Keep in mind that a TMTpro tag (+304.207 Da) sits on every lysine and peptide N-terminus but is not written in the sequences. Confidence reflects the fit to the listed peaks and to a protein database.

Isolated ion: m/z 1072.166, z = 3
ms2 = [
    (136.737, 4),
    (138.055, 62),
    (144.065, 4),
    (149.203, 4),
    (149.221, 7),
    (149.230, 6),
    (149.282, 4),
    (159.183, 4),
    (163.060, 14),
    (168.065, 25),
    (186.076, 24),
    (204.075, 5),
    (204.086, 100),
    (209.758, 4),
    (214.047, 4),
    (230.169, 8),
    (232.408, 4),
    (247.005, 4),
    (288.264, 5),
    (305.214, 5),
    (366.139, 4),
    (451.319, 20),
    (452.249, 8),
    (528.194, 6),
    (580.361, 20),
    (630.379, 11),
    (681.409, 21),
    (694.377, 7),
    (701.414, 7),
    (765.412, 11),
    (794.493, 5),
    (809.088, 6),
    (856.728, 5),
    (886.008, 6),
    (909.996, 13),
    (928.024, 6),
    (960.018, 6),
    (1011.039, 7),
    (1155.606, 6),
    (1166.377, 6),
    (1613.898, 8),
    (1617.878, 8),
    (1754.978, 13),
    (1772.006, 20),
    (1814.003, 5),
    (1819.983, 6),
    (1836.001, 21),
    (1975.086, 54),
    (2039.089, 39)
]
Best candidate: M(+15.99)LEAYN(+1378.48)LTEK (90%)
Modified residues: oxidation on M1 and an N-glycan of composition HexNAc2Hex6 on N6
Matched intensity: 62%
Cleavages seen: 7 of 9
Taxon: Mus musculus
Measured neutral mass: 3213.476 Da
Annotated peaks: HexNAc fragment oxonium = 138.055; HexNAc fragment oxonium = 144.065; HexNAc-2H2O oxonium = 168.065; HexNAc-H2O oxonium = 186.076; HexNAc oxonium = 204.086; whole tag = 305.214; HexHexNAc oxonium = 366.139; y1+ = 451.319; b1+ = 452.249; Hex2HexNAc oxonium = 528.194; y2+ = 580.361; b3-CH4SO+ = 630.379; y3+ = 681.409; b3+ = 694.377; b4-CH4SO+ = 701.414; b4+ = 765.412; y4+ = 794.493; b7+ = 1155.606; Y0+ = 1836.001; Y1+ = 2039.089

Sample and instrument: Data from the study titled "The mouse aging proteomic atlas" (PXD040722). Sampled organism(s): Mus musculus. Recorded for this sample: strain: C57BL/6J; genotype: wild type; mixed in run: ages 6, 15, 24 and 30 months. Cleavage enzyme: trypsin. Note that the instrument was Orbitrap Fusion Lumos.